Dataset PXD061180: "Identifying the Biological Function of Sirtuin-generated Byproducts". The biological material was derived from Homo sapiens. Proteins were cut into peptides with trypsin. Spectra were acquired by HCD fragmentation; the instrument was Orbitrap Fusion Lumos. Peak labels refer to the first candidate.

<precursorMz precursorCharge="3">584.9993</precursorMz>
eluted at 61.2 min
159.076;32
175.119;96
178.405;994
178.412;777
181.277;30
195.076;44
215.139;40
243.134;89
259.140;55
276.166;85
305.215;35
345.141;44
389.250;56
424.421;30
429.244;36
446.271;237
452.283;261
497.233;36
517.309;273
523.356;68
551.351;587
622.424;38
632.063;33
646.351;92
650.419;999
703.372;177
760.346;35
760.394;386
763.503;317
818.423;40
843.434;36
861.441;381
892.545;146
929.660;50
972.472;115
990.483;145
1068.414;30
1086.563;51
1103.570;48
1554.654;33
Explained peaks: y1 at 175.119, y2 at 276.166, y3 at 389.250, y4 at 446.271, y5 at 517.309, y6 at 646.351, y7 at 703.372, y8 at 760.394, y9 at 861.441, y10 at 990.483, y11 at 1103.570, b1 at 452.283, b2 at 551.351, b3 at 650.419, b4 at 763.503, b5 at 892.545, y2-NH3 at 259.140, y4-NH3 at 429.244, y9-H2O at 843.434, y10-H2O at 972.472, a2 at 523.356, a3 at 622.424, int TG at 159.076, int IT at 215.139, int LE at 243.134, int ETGG at 345.141, intact tag at 305.215
Best match: [TMTpro]-FVVLETGGEAGITR
Probability: 0.99
Error: +1.0 ppm; Source protein: Zinc finger CCCH-type antiviral protein 1 (ZC3HAV1, Q7Z2W4); Position in protein: 49-62; Neutral mass: 1751.976 Da